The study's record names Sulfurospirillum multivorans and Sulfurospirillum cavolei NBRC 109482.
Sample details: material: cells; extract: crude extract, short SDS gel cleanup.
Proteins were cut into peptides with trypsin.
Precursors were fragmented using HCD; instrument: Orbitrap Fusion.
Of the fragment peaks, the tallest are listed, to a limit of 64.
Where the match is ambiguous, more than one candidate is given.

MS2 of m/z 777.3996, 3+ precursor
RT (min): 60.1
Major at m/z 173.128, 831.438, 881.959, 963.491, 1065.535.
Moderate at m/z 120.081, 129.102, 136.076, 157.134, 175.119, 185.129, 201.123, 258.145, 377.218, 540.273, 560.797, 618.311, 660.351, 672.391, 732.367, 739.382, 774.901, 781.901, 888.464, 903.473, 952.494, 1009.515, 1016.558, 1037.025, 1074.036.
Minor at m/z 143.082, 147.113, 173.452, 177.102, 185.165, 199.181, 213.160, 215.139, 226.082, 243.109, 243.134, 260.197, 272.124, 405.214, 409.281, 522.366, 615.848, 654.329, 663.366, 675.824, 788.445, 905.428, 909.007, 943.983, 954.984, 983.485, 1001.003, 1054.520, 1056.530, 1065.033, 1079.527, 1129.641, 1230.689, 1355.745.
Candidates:
* SLGFYTVVIDDREAFANKER | 70%
* SLGFYTVVLDDREAFANKER | 30%
I/L variants: identical fragment masses.
Precursor neutral mass: 2329.177 Da
Marked peaks (first sequence):
120.08 imm. F
136.08 imm. Y
173.13 a2
175.12 y1
185.17 internal VI-CO
201.12 b2
213.16 internal VI
258.15 b3
377.22 a4
405.21 b4
560.80 y9^2+
618.31 y10^2+
675.82 y11^2+
732.37 y12^2+
781.90 y13^2+
831.44 y14^2+
881.96 y15^2+
954.98 y16-NH3^2+
963.49 y16^2+
1037.03 y17^2+
1056.53 y18-H2O^2+
1065.54 y18^2+